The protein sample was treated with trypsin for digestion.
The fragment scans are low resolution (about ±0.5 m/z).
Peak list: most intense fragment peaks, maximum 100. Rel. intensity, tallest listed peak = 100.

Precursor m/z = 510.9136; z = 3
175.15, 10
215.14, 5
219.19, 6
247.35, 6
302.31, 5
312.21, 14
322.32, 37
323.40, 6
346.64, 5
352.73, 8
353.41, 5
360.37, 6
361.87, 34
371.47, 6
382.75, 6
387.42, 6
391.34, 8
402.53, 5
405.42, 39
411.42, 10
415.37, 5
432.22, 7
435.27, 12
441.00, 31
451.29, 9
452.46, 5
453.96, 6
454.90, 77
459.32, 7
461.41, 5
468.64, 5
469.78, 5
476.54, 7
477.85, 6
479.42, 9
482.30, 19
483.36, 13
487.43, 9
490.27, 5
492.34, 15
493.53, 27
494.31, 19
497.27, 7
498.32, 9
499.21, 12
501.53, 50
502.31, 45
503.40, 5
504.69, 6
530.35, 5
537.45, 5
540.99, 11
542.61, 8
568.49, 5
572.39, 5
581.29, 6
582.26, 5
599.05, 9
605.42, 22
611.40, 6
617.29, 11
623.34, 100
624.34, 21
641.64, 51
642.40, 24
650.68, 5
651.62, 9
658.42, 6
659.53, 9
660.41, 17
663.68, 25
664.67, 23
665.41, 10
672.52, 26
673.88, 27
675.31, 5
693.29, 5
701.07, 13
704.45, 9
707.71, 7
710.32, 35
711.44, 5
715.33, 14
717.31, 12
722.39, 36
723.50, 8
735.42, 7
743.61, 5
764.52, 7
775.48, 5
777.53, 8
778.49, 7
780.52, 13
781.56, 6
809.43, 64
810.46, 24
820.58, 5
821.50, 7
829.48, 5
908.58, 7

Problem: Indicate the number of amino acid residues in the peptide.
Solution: Number of residues: 13.

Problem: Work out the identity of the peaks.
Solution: y1 +R 175.15 | y2 +F 322.32 | y3 +E 451.29 | y5 +DG 623.34 | y5++ 312.21 | y6 +V 722.39 | y6++ 361.87 | y7 +V 821.50 | y7++ 411.42 | b5 581.29 | b6 +E 710.32 | b7 +V 809.43 | b7++ 405.42 | b8 +V 908.58 | b8++ 454.90 | b10++ +DG 540.99 | b11++ +E 605.42 | y4-H2O 490.27 | y6-H2O++ 352.73 | y5 iso1 624.34 | b6 iso1 711.44 | y6 iso1 723.50 | b7 iso1 810.46

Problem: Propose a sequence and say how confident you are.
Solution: KMAYSEVVDGEFR - near certain